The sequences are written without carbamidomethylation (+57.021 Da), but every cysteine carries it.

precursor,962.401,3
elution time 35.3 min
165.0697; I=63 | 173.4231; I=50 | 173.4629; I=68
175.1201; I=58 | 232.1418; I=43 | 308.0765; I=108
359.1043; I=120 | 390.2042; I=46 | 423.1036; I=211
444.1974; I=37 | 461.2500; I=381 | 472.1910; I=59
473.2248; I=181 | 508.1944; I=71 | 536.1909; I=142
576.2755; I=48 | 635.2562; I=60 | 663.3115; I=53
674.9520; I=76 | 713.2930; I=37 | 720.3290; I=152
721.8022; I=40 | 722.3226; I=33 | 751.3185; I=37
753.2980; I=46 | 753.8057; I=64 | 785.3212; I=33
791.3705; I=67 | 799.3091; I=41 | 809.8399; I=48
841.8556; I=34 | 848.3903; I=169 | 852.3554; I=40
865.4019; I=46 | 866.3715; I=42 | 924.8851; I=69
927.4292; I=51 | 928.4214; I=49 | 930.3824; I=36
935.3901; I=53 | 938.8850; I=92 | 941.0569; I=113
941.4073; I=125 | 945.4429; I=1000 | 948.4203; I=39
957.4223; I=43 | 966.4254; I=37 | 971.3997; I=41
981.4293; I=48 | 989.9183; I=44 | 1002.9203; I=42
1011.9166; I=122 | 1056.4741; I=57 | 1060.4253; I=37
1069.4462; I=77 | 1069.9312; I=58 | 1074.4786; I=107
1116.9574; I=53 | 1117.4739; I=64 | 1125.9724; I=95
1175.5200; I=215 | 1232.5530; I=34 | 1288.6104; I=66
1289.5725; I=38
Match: M(ox)CDLVLDGGFGAFCLTEPGAGSDASAGR and a calcium ion in place of two protons (+37.947 Da), position not fixed by the fragments [strong, 90%]
Organism: Fusobacterium nucleatum
What each peak is: 175.1201 y1, 232.1418 y2, 308.0765 b2, 359.1043 b3-CH4SO, 423.1036 b3, 461.2500 y5, 472.1910 b4-CH4SO, 473.2248 y11^2, 508.1944 a4, 536.1909 b4, 576.2755 y6, 635.2562 b5, 663.3115 y7, 720.3290 y8, 791.3705 y9, 848.3903 y10, 927.4292 y11-H2O, 928.4214 y11-NH3, 945.4429 y11, 1056.4741 y12-H2O, 1060.4253 y22-H2O^2, 1069.4462 y22^2, 1074.4786 y12, 1116.9574 y23-H2O^2, 1117.4739 y23-NH3^2, 1125.9724 y23^2, 1175.5200 y13, 1288.6104 y14, 1289.5725 y26^2

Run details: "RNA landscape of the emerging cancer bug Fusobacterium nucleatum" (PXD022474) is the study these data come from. Species: Fusobacterium nucleatum subsp. nucleatum ATCC 23726. The sample: strain: ATCC 23726. Peptides were generated by digestion with trypsin. MS instrument: Orbitrap Fusion | fragmentation: HCD.